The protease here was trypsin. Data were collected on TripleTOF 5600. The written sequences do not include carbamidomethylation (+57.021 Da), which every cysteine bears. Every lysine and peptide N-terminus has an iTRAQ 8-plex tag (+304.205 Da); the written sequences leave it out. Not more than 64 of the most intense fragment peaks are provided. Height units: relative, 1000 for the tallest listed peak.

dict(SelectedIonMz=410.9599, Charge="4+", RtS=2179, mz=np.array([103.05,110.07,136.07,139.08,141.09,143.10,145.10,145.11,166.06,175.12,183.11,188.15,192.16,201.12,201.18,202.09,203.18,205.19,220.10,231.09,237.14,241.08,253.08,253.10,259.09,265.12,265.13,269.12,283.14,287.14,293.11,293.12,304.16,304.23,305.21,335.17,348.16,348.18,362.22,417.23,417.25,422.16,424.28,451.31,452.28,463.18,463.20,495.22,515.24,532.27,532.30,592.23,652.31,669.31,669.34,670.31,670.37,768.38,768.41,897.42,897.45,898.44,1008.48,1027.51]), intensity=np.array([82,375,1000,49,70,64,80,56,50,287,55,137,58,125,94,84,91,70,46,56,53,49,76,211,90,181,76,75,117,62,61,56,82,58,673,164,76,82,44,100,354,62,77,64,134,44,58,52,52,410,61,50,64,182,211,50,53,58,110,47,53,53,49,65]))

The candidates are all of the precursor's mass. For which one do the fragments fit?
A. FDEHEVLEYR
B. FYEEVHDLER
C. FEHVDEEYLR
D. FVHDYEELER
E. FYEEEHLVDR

B

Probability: 0.99
Fragment matches: 110.07 [immonium H], 136.07 [immonium Y], 175.12 [y1], 237.14 [internal VH], 241.08 [internal EE-H2O], 259.09 [internal EE], 287.14 [y2-NH3], 304.16 [y2], 335.17 [y5^2], 417.25 [y3], 424.28 [a1], 452.28 [b1], 495.22 [internal EEVH], 515.24 [y4-NH3], 532.27 [y4], 652.31 [y5-NH3], 669.34 [y5], 768.41 [y6], 897.45 [y7], 1008.48 [y8-H2O]